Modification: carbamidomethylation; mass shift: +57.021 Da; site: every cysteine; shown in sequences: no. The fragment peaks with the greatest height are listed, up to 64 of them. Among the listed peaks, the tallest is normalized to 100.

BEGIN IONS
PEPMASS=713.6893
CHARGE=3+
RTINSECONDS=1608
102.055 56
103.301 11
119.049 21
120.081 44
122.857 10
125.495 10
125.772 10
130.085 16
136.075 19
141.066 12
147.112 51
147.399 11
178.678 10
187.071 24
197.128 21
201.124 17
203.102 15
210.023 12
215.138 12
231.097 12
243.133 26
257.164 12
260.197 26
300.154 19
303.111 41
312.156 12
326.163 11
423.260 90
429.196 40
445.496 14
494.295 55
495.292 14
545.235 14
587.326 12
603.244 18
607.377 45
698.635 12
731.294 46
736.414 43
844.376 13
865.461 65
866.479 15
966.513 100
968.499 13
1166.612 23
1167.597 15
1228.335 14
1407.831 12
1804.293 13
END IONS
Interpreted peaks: -
Top hit: no confident match

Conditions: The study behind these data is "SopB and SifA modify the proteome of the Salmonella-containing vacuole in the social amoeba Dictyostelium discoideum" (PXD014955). The study covers Dictyostelium discoideum and Salmonella enterica subsp. enterica serovar Typhimurium str. 14028S. The study asks how the Salmonella Typhimurium effectors SopB and SifA remodel the Salmonella-containing vacuole in the amoeba Dictyostelium discoideum. Fractions enriched in the vacuoles were isolated from amoebae infected with wild-type, sopB or sifA bacteria and analysed by gel-fractionated shotgun proteomics. Sample details: fraction: gel slice 6. Protease used: trypsin. The spectra come from Q Exactive, and fragmentation was by HCD.